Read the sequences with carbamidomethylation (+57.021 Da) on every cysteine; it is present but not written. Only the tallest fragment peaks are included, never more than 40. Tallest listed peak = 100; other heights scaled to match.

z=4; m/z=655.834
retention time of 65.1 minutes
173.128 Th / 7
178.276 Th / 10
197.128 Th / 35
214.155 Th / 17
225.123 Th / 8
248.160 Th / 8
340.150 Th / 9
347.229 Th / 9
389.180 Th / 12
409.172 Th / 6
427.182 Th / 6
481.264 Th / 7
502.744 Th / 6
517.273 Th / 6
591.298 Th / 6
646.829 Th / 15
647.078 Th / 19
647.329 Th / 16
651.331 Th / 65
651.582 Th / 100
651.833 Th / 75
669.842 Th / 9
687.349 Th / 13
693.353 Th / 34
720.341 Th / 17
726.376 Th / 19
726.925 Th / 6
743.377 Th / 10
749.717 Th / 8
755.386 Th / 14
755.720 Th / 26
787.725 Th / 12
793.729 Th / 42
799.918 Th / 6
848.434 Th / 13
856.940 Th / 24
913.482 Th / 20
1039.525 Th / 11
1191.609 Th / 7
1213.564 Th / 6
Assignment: QIDSVN(deam)HINLFFTELKEEDVTK
Posterior probability: 60%
Alternative assignments: Q(deam)IDSVNHINLFFTELKEEDVTK (35%)
Measured neutral mass: 2619.307 Da
Assigned peaks (best match):
* 651.582 = parent-NH3++++
* 651.833 = parent-NH3++++ 13C
* 651.331 = parent-H2O++++
* 793.729 = y20+++
* 693.353 = y17+++
* 755.720 = y19+++ 13C
* 856.940 = y14++
* 913.482 = y15++
* 726.376 = y18+++
* 720.341 = y6
* 214.155 = a2
* 755.386 = y19+++
* 848.434 = y7
* 389.180 = b7-H2O++
* 1039.525 = y17++
* 743.377 = y12++
* 340.150 = b3-NH3
* 347.229 = y3
* 669.842 = y11++
* 225.123 = b2-NH3
* 248.160 = y2
* 481.264 = y8++
* 1191.609 = y10
* 502.744 = b9-H2O++
* 591.298 = y5
* 427.182 = b4-NH3
* 799.918 = y13++

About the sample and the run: Digestion protease: trypsin. Instrument for these spectra: Orbitrap Fusion Lumos.